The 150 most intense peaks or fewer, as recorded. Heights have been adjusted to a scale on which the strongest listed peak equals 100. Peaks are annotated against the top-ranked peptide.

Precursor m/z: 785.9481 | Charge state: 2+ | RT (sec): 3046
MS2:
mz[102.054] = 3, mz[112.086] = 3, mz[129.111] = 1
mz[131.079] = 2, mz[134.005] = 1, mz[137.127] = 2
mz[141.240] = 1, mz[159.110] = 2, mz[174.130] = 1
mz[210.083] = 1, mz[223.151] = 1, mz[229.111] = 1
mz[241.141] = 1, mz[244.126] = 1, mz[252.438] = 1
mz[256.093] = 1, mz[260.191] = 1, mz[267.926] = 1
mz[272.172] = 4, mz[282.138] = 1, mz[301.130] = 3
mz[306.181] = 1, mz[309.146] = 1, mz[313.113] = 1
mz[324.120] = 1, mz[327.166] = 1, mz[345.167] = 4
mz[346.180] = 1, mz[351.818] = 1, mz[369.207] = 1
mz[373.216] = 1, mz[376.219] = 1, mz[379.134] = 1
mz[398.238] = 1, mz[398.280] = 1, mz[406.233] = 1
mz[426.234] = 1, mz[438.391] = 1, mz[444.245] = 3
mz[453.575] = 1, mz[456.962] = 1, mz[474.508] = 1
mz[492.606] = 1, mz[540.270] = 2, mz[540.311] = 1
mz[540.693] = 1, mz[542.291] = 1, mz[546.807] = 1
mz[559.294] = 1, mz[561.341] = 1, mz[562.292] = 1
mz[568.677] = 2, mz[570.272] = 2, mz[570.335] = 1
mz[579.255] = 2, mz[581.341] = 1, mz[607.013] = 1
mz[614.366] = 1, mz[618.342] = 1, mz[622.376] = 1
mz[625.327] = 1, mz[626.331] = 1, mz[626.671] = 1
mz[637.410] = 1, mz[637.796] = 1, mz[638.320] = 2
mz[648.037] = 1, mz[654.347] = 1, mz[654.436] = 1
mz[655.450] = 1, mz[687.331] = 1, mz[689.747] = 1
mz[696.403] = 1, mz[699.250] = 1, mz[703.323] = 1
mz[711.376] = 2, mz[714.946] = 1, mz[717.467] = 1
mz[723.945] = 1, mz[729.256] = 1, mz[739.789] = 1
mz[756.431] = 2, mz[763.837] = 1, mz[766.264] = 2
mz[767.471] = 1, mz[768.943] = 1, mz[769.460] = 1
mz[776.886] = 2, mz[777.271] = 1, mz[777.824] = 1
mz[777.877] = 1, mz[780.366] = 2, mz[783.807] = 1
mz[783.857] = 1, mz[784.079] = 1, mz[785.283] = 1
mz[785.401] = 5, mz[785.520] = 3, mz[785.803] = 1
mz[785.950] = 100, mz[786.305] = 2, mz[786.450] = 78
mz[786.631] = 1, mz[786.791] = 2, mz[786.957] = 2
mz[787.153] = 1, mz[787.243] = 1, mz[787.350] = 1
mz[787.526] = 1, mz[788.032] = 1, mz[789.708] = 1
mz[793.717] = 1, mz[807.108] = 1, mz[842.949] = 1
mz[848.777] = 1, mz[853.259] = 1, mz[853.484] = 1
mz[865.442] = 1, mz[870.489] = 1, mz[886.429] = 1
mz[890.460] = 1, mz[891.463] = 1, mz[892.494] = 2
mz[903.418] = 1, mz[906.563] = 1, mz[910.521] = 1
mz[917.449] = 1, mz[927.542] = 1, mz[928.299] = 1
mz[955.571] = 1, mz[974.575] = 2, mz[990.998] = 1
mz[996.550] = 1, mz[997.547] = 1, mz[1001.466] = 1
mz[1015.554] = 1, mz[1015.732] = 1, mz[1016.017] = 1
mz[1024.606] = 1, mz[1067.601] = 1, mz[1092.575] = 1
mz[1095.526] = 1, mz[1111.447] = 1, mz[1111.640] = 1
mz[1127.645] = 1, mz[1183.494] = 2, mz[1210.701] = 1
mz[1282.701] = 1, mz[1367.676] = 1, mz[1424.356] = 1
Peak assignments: 785.95 precursor^2, 786.45 precursor^2 13C, 272.17 y2, 444.25 b5, 112.09 imm R-NH3, 131.08 a2, 786.96 precursor^2 13C2, 769.46 y6, 927.54 y8, 654.44 y5, 637.41 y5-NH3, 910.52 y8-NH3, 1282.70 b13-NH3, 327.17 b4-H2O, 853.48 y7-NH3, 917.45 b10, 426.23 b5-H2O, 997.55 y9-NH3, 996.55 y9-H2O, 1127.65 y10
Proposed peptide: ASSVVISGTDIIRPR (confidence 90%)
Modifications: none | Chemical formula: C67H119N21O22 | Explained intensity: 63% | Backbone bonds with an ion: 5 of 14 | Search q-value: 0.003 | Protein match: Fumarylacetoacetase (L484_013629, W9QM42) | Position in protein: 175-189 | Neutral mass: 1569.882 Da | Stretches of unproven order: A1-V5, I6-S7, G8-T9, I11-R13, P14-R15

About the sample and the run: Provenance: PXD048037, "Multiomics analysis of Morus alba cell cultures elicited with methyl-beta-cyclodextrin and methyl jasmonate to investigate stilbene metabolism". Sample origin: Morus alba. Conditions of this sample: material: suspension culture cells; extract: total protein, phenol extraction, tryptic digest. Cleaved with trypsin. Instrument: 6550 iFunnel Q-TOF LC/MS, CID.